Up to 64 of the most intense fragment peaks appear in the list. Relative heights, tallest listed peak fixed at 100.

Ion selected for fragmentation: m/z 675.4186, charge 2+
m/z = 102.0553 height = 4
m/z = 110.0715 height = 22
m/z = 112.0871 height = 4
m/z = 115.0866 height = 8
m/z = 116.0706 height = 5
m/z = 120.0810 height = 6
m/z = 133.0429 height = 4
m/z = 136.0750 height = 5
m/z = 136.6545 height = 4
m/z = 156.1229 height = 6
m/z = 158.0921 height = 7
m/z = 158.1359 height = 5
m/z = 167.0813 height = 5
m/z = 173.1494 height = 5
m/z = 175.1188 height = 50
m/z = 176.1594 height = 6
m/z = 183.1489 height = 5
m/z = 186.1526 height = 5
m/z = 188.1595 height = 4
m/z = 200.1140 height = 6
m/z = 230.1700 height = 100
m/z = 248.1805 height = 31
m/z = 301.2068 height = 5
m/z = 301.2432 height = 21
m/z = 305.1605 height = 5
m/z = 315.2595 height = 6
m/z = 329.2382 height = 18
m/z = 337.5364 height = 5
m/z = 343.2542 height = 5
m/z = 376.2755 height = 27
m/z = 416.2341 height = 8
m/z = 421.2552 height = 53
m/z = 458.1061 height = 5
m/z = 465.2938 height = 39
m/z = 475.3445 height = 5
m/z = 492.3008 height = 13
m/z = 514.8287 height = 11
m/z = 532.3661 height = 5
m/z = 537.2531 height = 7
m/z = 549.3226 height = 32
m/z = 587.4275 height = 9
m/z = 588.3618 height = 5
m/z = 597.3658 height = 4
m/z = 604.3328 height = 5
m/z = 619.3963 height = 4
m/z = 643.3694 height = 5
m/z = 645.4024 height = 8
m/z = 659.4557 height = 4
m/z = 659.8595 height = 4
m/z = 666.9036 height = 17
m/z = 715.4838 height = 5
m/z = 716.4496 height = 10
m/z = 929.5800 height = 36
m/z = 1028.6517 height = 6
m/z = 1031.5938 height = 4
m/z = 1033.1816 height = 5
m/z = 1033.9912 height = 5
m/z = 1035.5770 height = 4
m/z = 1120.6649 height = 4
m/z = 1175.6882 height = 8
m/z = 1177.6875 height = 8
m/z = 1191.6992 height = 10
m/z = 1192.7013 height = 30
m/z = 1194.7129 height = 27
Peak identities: 112.09 (R-NH3 immonium), 120.08 (F immonium), 158.09 (y1-NH3), 175.12 (y1), 230.17 (tag ion), 305.16 (y2-NH3), 421.26 (y3), 465.29 (b4++), 514.83 (b5++), 587.43 (b1), 588.36 (b6++), 666.90 (parent-NH3++), 715.48 (b2), 929.58 (b4), 1028.65 (b5)
Best hit: [TMT6plex]-K[TMT6plex]QVDVFR
Conf.: 80%
Other possibilities: none of these (confidence 20%)
Precursor neutral mass: 1348.823 Da

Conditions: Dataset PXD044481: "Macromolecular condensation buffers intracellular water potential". Sample: Mus musculus. Conditions of this sample: material: primary lung fibroblasts; tmt channels: control, hypoosmotic, hyperosmotic, low temperature, high temperature (duplicates) mixed in one run. The protease here was trypsin. Instrument: Q Exactive, HCD.